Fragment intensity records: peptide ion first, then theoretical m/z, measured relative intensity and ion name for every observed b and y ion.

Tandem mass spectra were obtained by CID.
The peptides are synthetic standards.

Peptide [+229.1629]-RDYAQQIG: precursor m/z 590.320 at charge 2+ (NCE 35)
{496.262, 100} "b6++"
{552.804, 58} "b7++"
{501.298, 16} "b2"
{991.516, 8} "b6"
{863.457, 7} "b5"
{432.232, 6} "b5++"
{735.399, 3} "b4"
{368.203, 2} "b4++"
{386.271, 2} "b1"
{664.362, 2} "b3"
{679.341, 2} "y6"
{189.123, 1} "y2"
{317.182, 1} "y3"
{445.241, 1} "y4"
{516.278, 1} "y5"

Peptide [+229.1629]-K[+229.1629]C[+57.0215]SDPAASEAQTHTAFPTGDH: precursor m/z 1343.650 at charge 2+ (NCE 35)
{949.518, 100} "b4"
{1266.115, 57} "b20++"
{1737.783, 28} "y17"
{1081.041, 24} "b16++"
{1275.677, 15} "b8"
{1007.507, 9} "b15++"
{1841.922, 7} "b13"
{1282.581, 6} "y12"
{1117.608, 5} "b6"
{1188.645, 5} "b7"
{1404.719, 5} "b9"
{1475.756, 5} "b10"
{526.226, 4} "y5"
{673.294, 4} "y6"
{971.988, 4} "b14++"
{1180.091, 4} "b18++"
{1603.815, 4} "b11"
{587.428, 3} "b1"
{845.379, 3} "y8"
{852.935, 3} "b12++"
{982.438, 3} "y9"
{1083.485, 3} "y10"
{1208.602, 3} "b19++"
{1704.863, 3} "b12"
{744.331, 2} "y7"
{970.424, 2} "y19++"
{1498.656, 2} "y14"
{1942.969, 2} "b14"
{738.382, 1} "b10++"
{921.464, 1} "b13++"
{1129.567, 1} "b17++"

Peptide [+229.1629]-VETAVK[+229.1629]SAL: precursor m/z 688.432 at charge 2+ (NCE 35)
{622.884, 100} "b8++"
{587.366, 69} "b7++"
{543.850, 46} "b6++"
{1047.625, 43} "y8"
{918.582, 39} "y7"
{458.281, 33} "b2"
{647.429, 26} "y4"
{329.239, 21} "b1"
{559.329, 21} "b3"
{630.366, 21} "b4"
{729.434, 21} "b5"
{746.497, 20} "y5"
{817.534, 18} "y6"
{459.795, 6} "y7++"
{1086.692, 2} "b6"

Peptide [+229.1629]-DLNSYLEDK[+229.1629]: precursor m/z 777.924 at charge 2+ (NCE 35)
{1179.573, 100} "b8"
{376.276, 76} "y1"
{1064.546, 29} "b7"
{345.197, 23} "b1"
{1210.652, 23} "y8"
{491.303, 22} "y2"
{733.429, 22} "y4"
{1097.568, 22} "y7"
{572.324, 20} "b3"
{935.504, 20} "b6"
{983.525, 19} "y6"
{822.419, 18} "b5"
{620.345, 16} "y3"
{896.493, 16} "y5"
{659.356, 14} "b4"
{458.281, 12} "b2"

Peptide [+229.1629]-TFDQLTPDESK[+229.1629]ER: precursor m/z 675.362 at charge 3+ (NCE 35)
{439.251, 100} "y5++"
{593.313, 64} "b3"
{935.504, 43} "b6"
{716.386, 37} "y10++"
{661.419, 36} "y3"
{925.483, 34} "b12++"
{1147.583, 26} "b8"
{545.291, 25} "y7++"
{721.372, 22} "b4"
{1089.574, 21} "y7"
{374.729, 18} "y4++"
{834.456, 14} "b5"
{847.433, 13} "y12++"
{595.814, 11} "y8++"
{652.356, 7} "y9++"
{773.899, 7} "y11++"
{478.286, 4} "b2"
{1190.621, 4} "y8"
{1276.626, 4} "b9"
{331.218, 3} "b1"
{860.962, 3} "b11++"
{877.494, 3} "y5"
{496.764, 2} "y6++"
{748.451, 2} "y4"
{992.521, 1} "y6"

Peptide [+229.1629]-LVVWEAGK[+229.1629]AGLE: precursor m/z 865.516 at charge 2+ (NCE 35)
{791.990, 100} "b11++"
{735.448, 79} "b10++"
{1189.641, 73} "y9"
{671.418, 72} "b8++"
{442.323, 60} "b2"
{706.937, 60} "b9++"
{541.391, 59} "b3"
{1288.710, 49} "y10"
{874.520, 41} "y7"
{343.254, 40} "b1"
{803.482, 39} "y6"
{1003.562, 38} "y8"
{727.470, 31} "b4"
{1387.778, 29} "y11"
{927.550, 26} "b6"
{746.461, 9} "y5"
{984.572, 9} "b7"
{1341.829, 2} "b8"

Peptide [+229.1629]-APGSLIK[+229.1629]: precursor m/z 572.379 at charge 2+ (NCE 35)
{843.550, 100} "y6"
{301.207, 42} "b1"
{376.276, 23} "y1"
{489.360, 10} "y2"
{768.482, 8} "b6"
{655.398, 7} "b5"
{422.279, 6} "y6++"
{542.314, 5} "b4"
{689.476, 5} "y4"
{602.444, 4} "y3"
{746.497, 4} "y5"
{455.282, 2} "b3"

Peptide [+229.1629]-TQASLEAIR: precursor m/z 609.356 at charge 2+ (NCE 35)
{859.472, 100} "b6"
{359.240, 75} "y3"
{930.509, 69} "b7"
{601.367, 61} "y5"
{1043.593, 45} "b8"
{530.314, 38} "b3"
{887.495, 31} "y8"
{730.430, 24} "b5"
{759.436, 23} "y7"
{331.218, 19} "b1"
{617.346, 19} "b4"
{459.276, 18} "b2"
{688.399, 18} "y6"
{175.119, 12} "y1"
{488.283, 7} "y4"
{288.203, 5} "y2"
{301.187, 1} "y5++"
{444.251, 1} "y8++"

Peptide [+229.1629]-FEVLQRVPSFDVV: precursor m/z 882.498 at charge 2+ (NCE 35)
{774.425, 100} "b11++"
{823.959, 32} "b12++"
{506.281, 7} "b2"
{1101.662, 7} "b7"
{718.434, 6} "b4"
{501.800, 5} "b6++"
{605.350, 5} "b3"
{663.335, 5} "y6"
{716.911, 4} "b10++"
{846.492, 4} "b5"
{1002.593, 4} "b6"
{1159.647, 4} "y10"
{643.377, 3} "b9++"
{918.504, 3} "y8"
{1258.715, 3} "y11"
{377.239, 2} "b1"
{551.335, 2} "b7++"
{762.403, 2} "y7"
{1046.563, 2} "y9"
{1387.758, 2} "y12"
{599.861, 1} "b8++"
{629.861, 1} "y11++"
{694.383, 1} "y12++"

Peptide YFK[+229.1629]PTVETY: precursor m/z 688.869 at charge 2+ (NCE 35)
{668.397, 100} "b3"
{709.340, 74} "y6"
{598.332, 68} "b8++"
{965.566, 33} "b6"
{547.808, 30} "b7++"
{1094.608, 25} "b7"
{283.129, 18} "y2"
{533.803, 15} "y7++"
{607.337, 8} "y8++"
{1066.598, 8} "y7"
{866.497, 7} "b5"
{412.171, 5} "y3"
{483.287, 5} "b6++"
{511.240, 4} "y4"
{311.139, 2} "b2"
{433.752, 1} "b5++"